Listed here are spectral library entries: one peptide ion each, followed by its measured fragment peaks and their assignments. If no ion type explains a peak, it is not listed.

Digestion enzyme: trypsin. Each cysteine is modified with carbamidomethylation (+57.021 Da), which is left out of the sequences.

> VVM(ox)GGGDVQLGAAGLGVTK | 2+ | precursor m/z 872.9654
(773.449;100) "y9"
(1399.751;64) "y16"
(1014.592;61) "y11"
(886.532;60) "y10"
(404.249;50) "y4"
(574.354;43) "y6"
(199.144;39) "b2"
(346.179;39) "b3"
(645.391;38) "y7"
(248.160;36) "y2"
(171.149;33) "a2"
(1113.660;29) "y12"
(129.102;27) "y1-H2O"
(228.134;27) "int. VQ"
(997.561;26) "y11-NH3"
(205.064;24) "int. M(ox)G"
(1285.708;23) "y14"
(632.266;22) "b7"
(1342.725;20) "y15"
(716.428;17) "y8"
(147.112;17) "y1"
(1228.688;9) "y13"
(517.332;8) "y5"
(823.429;8) "y18²⁺"
(731.336;7) "b8"
(1482.783;7) "y17-CH4SO"
(773.892;7) "y17²⁺"
(568.269;6) "b7-CH4SO"
(667.336;6) "b8-CH4SO"
(840.969;6) "parent-CH4SO²⁺"
(741.899;6) "y17-CH4SO²⁺"
(282.181;5) "b3-CH4SO"
(341.216;5) "int. VQL"
(319.107;5) "int. M(ox)GGG"
(130.086;4) "y1-NH3"
Assignment confidence: secure